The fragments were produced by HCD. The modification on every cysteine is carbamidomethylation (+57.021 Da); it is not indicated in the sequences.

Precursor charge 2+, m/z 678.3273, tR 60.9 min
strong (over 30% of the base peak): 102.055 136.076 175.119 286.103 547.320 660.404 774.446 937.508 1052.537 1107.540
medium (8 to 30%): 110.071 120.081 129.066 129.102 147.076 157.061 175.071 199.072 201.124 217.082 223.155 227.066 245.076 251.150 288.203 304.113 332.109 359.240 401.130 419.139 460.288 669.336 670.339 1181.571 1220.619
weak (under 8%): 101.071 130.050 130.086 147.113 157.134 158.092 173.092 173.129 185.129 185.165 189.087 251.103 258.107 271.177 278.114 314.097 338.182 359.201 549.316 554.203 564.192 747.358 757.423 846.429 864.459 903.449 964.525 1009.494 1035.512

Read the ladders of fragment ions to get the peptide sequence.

Precursor (2+) at m/z 678.3273: neutral mass 1354.640 Da.

y ions in order from the C-terminus, measured from water plus a proton (19.018):
y1 175.119: +156.101 = R
y2 288.203: +113.084 = L/I
y3 359.240: +71.037 = A
y4 460.288: +101.048 = T
y5 547.320: +87.032 = S
y6 660.404: +113.084 = L/I
y7 774.446: +114.042 = N
y8 937.508: +163.062 = Y
y9 1052.537: +115.029 = D
y10 1181.571: +129.034 = E
Between the last y ion and the whole peptide (MH+): 174.08 = perhaps S + S

b ladder from the N-terminus, baseline proton = 1.007:
b2 175.071: +174.064 = perhaps S + S
b3 304.113: +129.042 = E
b4 419.139: +115.026 = D

The steps fix <174.064>EDYNLSTALR, where a mass stands for residues that they leave open. L is written for L/I.

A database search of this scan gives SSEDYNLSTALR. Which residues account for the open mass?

The gap of 174.064 is SS, calculated 174.064.
Total: 1354.636 Da calculated, 1354.640 Da from the precursor.

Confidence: very high
Interpreted peaks:
imm E: 102.06
imm Y: 136.08
a2: 147.08
b2-H2O: 157.06
internal-AL-CO: 157.13
y1-NH3: 158.09
internal-TA: 173.09
internal-LS-CO: 173.13
b2: 175.07
y1: 175.12
internal-AL: 185.13
internal-ST: 189.09
internal-SE-H2O: 199.07
internal-LS: 201.12
internal-SE: 217.08
internal-ED-H2O: 227.07
internal-ED: 245.08
y2-NH3: 271.18
internal-YN: 278.11
b3-H2O: 286.10
y2: 288.20
b3: 304.11
internal-SED-H2O: 314.10
internal-SED: 332.11
y3: 359.24
b4-H2O: 401.13
b4: 419.14
y4: 460.29
y5: 547.32
b5-H2O: 564.19
y6: 660.40
y7-NH3: 757.42
y7: 774.45
y8: 937.51
y9-NH3: 1035.51
y9: 1052.54
y10: 1181.57